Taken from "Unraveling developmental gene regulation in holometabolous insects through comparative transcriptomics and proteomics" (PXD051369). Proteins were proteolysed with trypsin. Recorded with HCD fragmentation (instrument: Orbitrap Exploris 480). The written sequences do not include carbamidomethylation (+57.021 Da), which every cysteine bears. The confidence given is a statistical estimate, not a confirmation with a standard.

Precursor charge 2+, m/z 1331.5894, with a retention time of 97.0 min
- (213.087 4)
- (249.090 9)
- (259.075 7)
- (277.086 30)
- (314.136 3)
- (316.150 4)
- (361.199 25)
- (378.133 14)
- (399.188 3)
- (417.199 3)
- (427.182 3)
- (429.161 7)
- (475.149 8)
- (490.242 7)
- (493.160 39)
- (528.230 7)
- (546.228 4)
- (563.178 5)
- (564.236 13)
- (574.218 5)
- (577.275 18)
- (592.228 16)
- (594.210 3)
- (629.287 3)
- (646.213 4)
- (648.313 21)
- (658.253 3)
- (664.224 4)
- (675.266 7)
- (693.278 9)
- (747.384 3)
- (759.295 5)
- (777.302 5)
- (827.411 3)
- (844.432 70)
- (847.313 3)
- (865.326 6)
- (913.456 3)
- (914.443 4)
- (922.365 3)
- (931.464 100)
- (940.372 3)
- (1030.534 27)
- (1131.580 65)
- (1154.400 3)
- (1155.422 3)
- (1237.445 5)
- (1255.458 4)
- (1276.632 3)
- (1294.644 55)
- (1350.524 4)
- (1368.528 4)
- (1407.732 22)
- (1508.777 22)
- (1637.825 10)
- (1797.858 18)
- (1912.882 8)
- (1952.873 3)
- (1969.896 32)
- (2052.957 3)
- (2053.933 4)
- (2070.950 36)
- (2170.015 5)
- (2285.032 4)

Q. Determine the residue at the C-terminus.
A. Arginine, i.e. R.

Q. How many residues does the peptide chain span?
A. The peptide is 23 residues long.

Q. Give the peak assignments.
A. y2 +WR at 361.199, y3 +E at 490.242, y4 +S at 577.275, y5 +A at 648.313, y6 +V at 747.384, y7 +P at 844.432, y8 +S at 931.464, y9 +V at 1030.534, y10 +T at 1131.580, y11 +Y at 1294.644, y12 +L at 1407.732, y13 +T at 1508.777, y14 +E at 1637.825, y15 +C at 1797.858, y16 +D at 1912.882, y17 +G at 1969.896, y18 +T at 2070.950, y19 +V at 2170.015, y20 +D at 2285.032, b2 +M(+15.99)E at 277.086, b3 +T at 378.133, b4 +D at 493.160, b5 +V at 592.228, b6 +T at 693.278, b8 +GD at 865.326, b10 +CE at 1154.400, b11 +T at 1255.458, b12 +L at 1368.528, y7-NH3 at 827.411, y8-H2O at 913.456, y8-NH3 at 914.443, y11-H2O at 1276.632, y17-NH3 at 1952.873, y18-NH3 at 2053.933, b2-CH4SO at 213.087, b2-H2O at 259.075, b3-CH4SO at 314.136, b4-CH4SO at 429.161, b4-H2O at 475.149, b5-CH4SO at 528.230, b5-H2O at 574.218, b6-H2O at 675.266, b8-H2O at 847.313, b11-H2O at 1237.445, b12-H2O at 1350.524, a2 at 249.090, a5 at 564.236, TDV internal at 316.150, TDVT internal at 417.199

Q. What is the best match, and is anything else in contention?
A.
1. M(+15.99)ETDVTGDCETLYTVSPVASEWR (secure, 99%)

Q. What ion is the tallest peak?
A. m/z 931.464 is assigned as y8, that is, the last 8 residues (SPVASEWR), charge 1+.

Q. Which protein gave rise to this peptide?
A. Vitellogenin (VG, Q27309), residues 176 to 198 (other genes whose proteins hold it: 1).

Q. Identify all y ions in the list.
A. y2, y3, y4, y5, y6, y7, y8, y9, y10, y11, y12, y13, y14, y15, y16, y17, y18, y19 and y20.